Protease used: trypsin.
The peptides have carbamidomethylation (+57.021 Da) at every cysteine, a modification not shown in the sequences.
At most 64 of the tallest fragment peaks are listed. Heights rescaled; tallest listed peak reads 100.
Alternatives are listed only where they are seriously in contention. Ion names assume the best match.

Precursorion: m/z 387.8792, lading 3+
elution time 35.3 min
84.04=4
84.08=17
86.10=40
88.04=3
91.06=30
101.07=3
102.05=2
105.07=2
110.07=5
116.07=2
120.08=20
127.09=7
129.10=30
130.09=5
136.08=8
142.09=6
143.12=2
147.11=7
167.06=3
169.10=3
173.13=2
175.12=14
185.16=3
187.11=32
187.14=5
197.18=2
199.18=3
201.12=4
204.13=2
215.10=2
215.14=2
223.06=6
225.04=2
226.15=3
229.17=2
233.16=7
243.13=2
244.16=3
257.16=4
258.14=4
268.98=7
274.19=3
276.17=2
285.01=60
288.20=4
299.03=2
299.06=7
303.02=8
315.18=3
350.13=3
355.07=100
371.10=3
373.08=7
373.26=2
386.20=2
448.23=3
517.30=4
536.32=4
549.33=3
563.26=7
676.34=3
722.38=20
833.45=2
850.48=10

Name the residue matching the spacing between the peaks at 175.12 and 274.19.
Difference 99.07, in line with valine (V) (residue mass 99.07).

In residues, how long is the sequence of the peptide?
10 amino acid residues.

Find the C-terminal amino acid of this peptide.
Arginine [R].

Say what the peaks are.
175.12  y1
274.19  y2
373.26  y3
536.32  y4
722.38  y6
850.48  y7
215.10  b2
257.16  y2-NH3
833.45  y7-NH3
88.04  a1
187.11  a2
84.04  imm. E-H2O
84.08  imm. K-NH3
102.05  imm. E
136.08  imm. Y

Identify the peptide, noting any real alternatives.
DVPKGEYVVR (secure)

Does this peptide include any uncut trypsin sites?
1 missed, following K4.

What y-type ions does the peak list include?
y1, y2, y3, y4, y6 and y7.

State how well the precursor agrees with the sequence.
Theoretical m/z 387.8803; mass error -2.8 ppm.